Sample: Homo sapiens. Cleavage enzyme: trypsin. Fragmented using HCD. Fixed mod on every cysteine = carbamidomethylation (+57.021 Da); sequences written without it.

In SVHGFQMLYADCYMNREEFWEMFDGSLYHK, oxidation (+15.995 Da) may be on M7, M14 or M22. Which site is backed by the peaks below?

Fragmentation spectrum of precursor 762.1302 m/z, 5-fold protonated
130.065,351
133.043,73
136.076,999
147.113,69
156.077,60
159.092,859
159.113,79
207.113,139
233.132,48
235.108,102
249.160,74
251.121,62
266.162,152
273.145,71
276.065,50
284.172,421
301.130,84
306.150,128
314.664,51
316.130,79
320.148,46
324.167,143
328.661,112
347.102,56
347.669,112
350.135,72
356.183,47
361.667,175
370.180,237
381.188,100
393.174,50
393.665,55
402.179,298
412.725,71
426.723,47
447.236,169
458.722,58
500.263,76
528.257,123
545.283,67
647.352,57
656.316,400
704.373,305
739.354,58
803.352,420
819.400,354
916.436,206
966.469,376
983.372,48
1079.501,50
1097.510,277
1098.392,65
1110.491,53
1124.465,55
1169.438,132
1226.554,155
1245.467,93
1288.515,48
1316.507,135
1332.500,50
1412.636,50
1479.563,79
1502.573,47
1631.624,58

A modification at M7 accounts for b7²⁺ at 402.179, b7 at 803.352 and b8 at 916.436, whereas one at M14 does not. Ion(s) b7²⁺ at 402.179, b7 at 803.352 and y9 at 1097.510: match for M7, no match for M22. M7 is the modified position, so the peptide reads SVHGFQM[+15.9949]LYADCYMNREEFWEMFDGSLYHK.

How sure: 0.99
Assignments: 133.043 (immonium C(cam)) | 136.076 (immonium Y) | 147.113 (y1) | 159.092 (immonium W) | 159.113 (a2) | 207.113 (internal YA-CO) | 235.108 (internal YA) | 266.162 (y2-H2O) | 276.065 (internal DC) | 284.172 (y2) | 301.130 (internal YH) | 316.130 (internal WE) | 320.148 (b6-NH3²⁺) | 324.167 (b3) | 328.661 (b6²⁺) | 347.102 (internal ADC) | 350.135 (internal YAD) | 381.188 (b4) | 393.174 (b7-H2O²⁺) | 393.665 (b7-NH3²⁺) | 402.179 (b7²⁺) | 447.236 (y3) | 458.722 (b8²⁺) | 500.263 (a5) | 528.257 (b5) | 647.352 (y5) | 656.316 (b6) | 704.373 (y6) | 739.354 (b7-CH4SO) | 803.352 (b7) | 819.400 (y7) | 916.436 (b8) | 966.469 (y8) | 1079.501 (b9) | 1097.510 (y9) | 1124.465 (b18²⁺) | 1226.554 (y10) | 1412.636 (y11)